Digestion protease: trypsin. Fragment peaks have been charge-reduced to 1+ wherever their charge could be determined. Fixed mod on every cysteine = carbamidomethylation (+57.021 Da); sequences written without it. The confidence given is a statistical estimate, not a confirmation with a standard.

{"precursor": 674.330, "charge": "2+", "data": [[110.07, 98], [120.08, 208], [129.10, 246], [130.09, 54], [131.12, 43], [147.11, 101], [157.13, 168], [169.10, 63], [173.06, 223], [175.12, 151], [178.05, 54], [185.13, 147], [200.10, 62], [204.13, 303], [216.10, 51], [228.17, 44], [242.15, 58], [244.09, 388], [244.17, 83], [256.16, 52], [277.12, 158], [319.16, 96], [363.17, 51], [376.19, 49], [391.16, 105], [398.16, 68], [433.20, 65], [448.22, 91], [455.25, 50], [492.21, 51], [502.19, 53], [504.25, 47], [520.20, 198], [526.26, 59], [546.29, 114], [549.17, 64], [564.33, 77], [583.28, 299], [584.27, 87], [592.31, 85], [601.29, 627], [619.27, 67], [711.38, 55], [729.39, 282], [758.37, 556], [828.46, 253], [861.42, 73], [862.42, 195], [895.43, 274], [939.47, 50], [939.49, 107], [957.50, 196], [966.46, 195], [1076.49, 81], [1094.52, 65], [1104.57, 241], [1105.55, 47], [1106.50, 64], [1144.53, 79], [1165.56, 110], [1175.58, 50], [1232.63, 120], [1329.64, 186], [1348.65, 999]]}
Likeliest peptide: DGAFEVKPAS(fo)NGK, 85%; or something else, 15%
Modifications: formylation on S10; Formula: C58H90N16O21; Calculated monoisotopic mass: 1346.6466 Da; Share of listed intensity explained: 51%; Cleavages seen: 10 of 12; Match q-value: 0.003; Neutral mass: 1346.645 Da; Stretches of unproven order: A9-N11
Ions assigned: 601.29 = y6, 244.09 = b3, 204.13 = y2, 583.28 = y6-18, 729.39 = y7, 828.46 = y8, 129.10 = y1-18, 1104.57 = y10, 173.06 = b2, 120.08 = imm(F), 520.20 = b5, 957.50 = y9, 277.12 = internal-FE, 1232.63 = y12, 939.49 = y9-18, 391.16 = b4, 147.11 = y1, 584.27 = y6-17, 1144.53 = b11, 619.27 = b6, 169.10 = internal-PA, 711.38 = y7-18, 130.09 = y1-17, 502.19 = b5-18, 216.10 = a3, 363.17 = a4, 492.21 = a5, 376.19 = internal-FEV, 504.25 = y5, 228.17 = internal-VK